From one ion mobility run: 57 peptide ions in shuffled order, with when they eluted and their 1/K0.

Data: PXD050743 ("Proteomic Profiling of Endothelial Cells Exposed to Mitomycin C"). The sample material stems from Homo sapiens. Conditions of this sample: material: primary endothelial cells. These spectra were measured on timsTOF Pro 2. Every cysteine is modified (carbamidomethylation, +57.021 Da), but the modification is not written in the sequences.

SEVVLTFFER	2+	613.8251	51.6	0.907
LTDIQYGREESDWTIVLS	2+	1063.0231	52.3	1.203
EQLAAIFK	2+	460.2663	33.8	0.819
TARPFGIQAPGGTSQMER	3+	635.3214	24.8	0.810
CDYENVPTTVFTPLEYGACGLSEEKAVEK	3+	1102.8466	53.5	1.078
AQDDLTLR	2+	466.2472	15.5	0.807
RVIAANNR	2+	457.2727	5.8	0.807
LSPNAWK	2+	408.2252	15.8	0.735
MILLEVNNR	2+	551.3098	34.5	0.889
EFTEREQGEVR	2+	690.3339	8.8	0.968
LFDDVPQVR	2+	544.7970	30.6	0.870
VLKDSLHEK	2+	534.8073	7.2	0.889
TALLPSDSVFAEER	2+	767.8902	41.2	1.046
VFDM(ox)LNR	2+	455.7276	16.5	0.806
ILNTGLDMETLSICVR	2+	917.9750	53.4	1.121
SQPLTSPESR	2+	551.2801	9.9	0.879
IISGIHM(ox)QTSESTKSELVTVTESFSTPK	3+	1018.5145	38.9	1.120
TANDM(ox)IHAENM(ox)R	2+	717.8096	6.8	0.956
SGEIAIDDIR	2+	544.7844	26.3	0.889
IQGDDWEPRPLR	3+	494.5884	24.7	0.831
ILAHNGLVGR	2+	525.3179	14.0	0.893
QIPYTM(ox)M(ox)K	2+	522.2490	12.3	0.851
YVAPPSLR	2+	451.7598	19.6	0.806
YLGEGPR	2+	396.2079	9.9	0.758
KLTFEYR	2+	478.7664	17.6	0.852
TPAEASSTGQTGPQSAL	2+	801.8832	18.8	1.020
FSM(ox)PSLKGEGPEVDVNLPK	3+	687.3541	36.1	0.903
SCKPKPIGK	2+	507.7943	5.5	0.847
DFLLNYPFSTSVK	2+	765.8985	55.3	1.041
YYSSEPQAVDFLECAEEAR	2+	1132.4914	48.3	1.235
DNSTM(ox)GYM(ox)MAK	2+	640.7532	10.3	0.920
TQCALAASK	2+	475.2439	7.9	0.819
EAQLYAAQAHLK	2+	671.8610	17.3	1.025
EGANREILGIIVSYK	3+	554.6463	45.9	0.829
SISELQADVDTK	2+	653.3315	21.5	0.955
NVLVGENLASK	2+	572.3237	22.3	0.897
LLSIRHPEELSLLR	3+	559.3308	38.6	0.861
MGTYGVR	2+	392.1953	10.6	0.720
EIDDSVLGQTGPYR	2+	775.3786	29.1	1.026
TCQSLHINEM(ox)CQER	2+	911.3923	11.4	1.092
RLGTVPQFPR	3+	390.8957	24.0	0.707
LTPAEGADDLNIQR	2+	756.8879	24.5	1.010
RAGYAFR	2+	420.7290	9.3	0.784
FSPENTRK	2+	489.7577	6.6	0.852
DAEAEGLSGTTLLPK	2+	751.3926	36.1	1.110
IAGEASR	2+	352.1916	5.4	0.711
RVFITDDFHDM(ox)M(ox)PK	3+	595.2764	22.2	0.882
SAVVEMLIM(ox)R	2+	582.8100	37.8	0.886
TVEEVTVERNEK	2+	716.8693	10.1	0.974
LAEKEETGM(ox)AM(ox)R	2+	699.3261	6.3	0.974
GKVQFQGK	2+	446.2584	6.9	0.793
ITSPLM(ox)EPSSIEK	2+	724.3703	26.6	0.991
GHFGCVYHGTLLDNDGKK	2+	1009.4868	27.9	1.181
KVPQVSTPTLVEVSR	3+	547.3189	30.0	0.771
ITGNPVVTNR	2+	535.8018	12.3	0.863
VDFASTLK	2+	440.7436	24.1	0.796
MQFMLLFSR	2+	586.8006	58.3	0.925